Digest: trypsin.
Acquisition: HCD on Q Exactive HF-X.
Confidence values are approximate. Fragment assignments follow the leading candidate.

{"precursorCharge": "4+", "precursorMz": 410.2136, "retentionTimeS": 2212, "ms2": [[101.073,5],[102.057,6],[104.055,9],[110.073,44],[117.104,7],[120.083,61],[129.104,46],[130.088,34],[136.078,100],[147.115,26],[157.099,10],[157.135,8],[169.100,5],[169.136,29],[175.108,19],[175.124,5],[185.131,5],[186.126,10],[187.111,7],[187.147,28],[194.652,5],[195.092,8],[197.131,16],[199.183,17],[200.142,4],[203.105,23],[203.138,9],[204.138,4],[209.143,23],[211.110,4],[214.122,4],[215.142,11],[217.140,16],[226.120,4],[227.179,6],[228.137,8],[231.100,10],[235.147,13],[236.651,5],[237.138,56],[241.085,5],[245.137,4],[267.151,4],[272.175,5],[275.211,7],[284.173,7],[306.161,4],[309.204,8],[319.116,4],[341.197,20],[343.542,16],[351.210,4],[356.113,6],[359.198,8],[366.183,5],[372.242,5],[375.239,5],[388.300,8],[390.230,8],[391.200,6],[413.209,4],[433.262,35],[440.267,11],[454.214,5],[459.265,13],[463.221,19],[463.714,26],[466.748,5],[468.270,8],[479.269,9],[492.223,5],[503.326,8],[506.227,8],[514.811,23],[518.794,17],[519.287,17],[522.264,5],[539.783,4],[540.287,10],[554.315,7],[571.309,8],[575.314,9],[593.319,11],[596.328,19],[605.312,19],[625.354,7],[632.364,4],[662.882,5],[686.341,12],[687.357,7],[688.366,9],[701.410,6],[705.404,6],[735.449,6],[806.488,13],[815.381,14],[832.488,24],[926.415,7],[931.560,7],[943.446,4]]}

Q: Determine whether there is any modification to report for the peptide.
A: No, none.

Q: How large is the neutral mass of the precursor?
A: 1636.825 Da [(m/z − 1.00728) × 4].

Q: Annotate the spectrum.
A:
y1 +K: 147.115
y2 +H: 284.173
y3 +G: 341.197
y4 +V: 440.267
y5 +M: 571.309
y6 +D: 686.341
y7 +E: 815.381
y8 +Q: 943.446
b2 +HV: 237.138
b4 +PV: 433.262
b5 +Y: 596.328
y1-H2O: 129.104
y1-NH3: 130.088
y2-NH3: 267.151
y8-NH3: 926.415
y8-H2O^2: 463.221
y8-NH3^2: 463.714
a2: 209.143
int. YVQ: 391.200
int. VPVY: 459.265
Q immonium: 101.073
E immonium: 102.057
M immonium: 104.055
H immonium: 110.073
Y immonium: 136.078

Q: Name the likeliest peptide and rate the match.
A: HVPVYVQEDMVGHK, probability 99%
Apparently also in the isolation window: TTPVSEIDLKK, 3+, precursor 410.91. Ions: b2 203.105, y2 275.211, y3 388.300, y4 503.326, y7 832.488, y8 931.560